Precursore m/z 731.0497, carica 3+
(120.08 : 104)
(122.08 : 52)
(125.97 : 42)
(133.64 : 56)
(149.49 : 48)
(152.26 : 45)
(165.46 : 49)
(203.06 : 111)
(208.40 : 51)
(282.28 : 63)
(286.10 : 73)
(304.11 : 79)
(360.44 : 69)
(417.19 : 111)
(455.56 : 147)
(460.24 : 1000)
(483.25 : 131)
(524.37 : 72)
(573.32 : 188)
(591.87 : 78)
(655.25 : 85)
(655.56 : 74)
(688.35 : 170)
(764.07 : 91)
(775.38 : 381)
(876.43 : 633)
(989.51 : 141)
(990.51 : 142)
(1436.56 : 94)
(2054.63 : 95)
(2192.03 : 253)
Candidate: SDTATISQLTALLTSDLPESK
Certainty: 90%
Elemental formula: C93H159N23O37 | Monoisotopic mass: 2190.1267 Da | Share of listed intensity explained: 64% | Bond coverage: 8 of 20 | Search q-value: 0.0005 | Neutral mass: 2190.127 Da | Residues whose order the peaks leave open: S1-D2, A4-L12, P18-K21
Fragment ions:
mz,ion
203.06,b(2)
286.10,b(3)-H2O
304.11,b(3)
417.19,internal LTSD
460.24,y(4)
573.32,y(5)
688.35,y(6)
775.38,y(7)
876.43,y(8)
989.51,y(9)
990.51,y(9) isotope

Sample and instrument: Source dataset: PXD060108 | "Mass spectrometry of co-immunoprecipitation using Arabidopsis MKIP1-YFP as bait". Species of origin: Arabidopsis thaliana. Sample details: strain: Col-0; extract: anti-YFP co-immunoprecipitate. Enzyme: trypsin. Instrument | Q Exactive. The peak lists were processed by MaxQuant, which moves fragments of known charge to their 1+ m/z.